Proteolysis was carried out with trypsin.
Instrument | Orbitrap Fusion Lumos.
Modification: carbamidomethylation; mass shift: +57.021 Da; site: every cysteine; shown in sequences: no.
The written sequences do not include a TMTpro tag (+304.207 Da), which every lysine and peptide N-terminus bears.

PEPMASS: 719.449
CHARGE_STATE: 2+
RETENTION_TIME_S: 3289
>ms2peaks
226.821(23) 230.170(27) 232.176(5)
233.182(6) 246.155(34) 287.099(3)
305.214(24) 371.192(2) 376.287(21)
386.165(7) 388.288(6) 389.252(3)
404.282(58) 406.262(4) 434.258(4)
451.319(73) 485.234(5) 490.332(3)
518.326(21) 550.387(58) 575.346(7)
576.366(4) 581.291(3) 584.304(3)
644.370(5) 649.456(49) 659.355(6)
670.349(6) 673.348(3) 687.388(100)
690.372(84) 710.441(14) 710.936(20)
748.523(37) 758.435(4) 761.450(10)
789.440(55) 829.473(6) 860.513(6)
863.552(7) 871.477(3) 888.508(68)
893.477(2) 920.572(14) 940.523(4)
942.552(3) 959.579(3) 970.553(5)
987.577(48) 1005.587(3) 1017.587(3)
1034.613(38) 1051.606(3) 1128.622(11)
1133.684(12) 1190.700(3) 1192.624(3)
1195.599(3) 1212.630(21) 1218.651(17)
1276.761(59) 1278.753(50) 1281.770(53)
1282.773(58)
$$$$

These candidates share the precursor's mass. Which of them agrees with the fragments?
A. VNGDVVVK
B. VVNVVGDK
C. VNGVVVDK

A

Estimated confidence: confident, 99%
Peak identities: 451.319 y1 | 550.387 y2 | 649.456 y3 | 748.523 y4 | 863.552 y5 | 920.572 y6 | 1034.613 y7 | 404.282 b1 | 518.326 b2 | 575.346 b3 | 690.372 b4 | 789.440 b5 | 888.508 b6 | 987.577 b7 | 1017.587 y7-NH3 | 673.348 b4-NH3 | 871.477 b6-NH3 | 970.553 b7-NH3 | 376.287 a1 | 490.332 a2 | 761.450 a5 | 860.513 a6 | 959.579 a7 | 710.441 p-H2O 2+ | 710.936 p-NH3 2+ | 287.099 internal NGD | 371.192 internal GDVV | 386.165 internal NGDV | 305.214 whole tag